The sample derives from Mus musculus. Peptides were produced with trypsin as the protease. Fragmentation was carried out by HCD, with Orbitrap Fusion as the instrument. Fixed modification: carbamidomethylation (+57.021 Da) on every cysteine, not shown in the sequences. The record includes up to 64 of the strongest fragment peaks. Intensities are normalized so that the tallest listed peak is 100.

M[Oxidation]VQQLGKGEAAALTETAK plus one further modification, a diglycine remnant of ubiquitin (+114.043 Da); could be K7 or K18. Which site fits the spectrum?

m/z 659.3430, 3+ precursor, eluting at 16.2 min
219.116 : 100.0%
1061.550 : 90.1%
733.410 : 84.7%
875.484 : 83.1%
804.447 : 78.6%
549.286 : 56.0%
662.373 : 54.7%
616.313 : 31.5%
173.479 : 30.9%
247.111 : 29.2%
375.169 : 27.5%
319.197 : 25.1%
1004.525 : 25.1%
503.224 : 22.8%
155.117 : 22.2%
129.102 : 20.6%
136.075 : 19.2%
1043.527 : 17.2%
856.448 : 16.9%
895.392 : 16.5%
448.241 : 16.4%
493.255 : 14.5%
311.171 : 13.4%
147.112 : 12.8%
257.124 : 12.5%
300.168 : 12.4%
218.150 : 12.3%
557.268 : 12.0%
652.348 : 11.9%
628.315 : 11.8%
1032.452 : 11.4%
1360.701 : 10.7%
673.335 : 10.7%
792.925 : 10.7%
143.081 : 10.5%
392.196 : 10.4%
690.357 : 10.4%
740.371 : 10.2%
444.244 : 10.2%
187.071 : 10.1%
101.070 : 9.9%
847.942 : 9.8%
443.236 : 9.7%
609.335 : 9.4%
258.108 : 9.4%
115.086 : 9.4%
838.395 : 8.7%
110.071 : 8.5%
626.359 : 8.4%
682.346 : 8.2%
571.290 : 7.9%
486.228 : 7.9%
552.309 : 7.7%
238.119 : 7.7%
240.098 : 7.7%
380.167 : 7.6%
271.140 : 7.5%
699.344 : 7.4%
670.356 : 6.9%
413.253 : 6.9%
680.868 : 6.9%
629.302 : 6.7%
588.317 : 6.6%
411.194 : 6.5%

Ion evidence (y7 at 733.410, y9 at 875.484 and y11 at 1061.550) fits K7, not K18. It sits on K7: M[Oxidation]VQQLGK[GG]GEAAALTETAK.

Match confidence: very strong, 99%
Explained peaks: 101.070 imm(Q), 115.086 internal AA-CO, 129.102 y1-H2O, 143.081 internal AA, 147.112 y1, 187.071 internal GE, 218.150 y2, 219.116 a2, 240.098 internal GEA-H2O, 247.111 b2, 257.124 internal QQ, 258.108 internal GEA, 300.168 internal GK[GG], 311.171 b3-CH4SO, 319.197 y3, 375.169 b3, 413.253 internal LGK[GG], 448.241 y4, 486.228 internal GK[GG]GE, 503.224 b4, 549.286 y5, 588.317 a5, 609.335 b6-CH4SO, 616.313 b5, 652.348 y12 2+, 662.373 y6, 673.335 b6, 733.410 y7, 804.447 y8, 856.448 y16-H2O 2+, 875.484 y9, 1004.525 y10, 1043.527 y11-H2O, 1061.550 y11, 1360.701 y13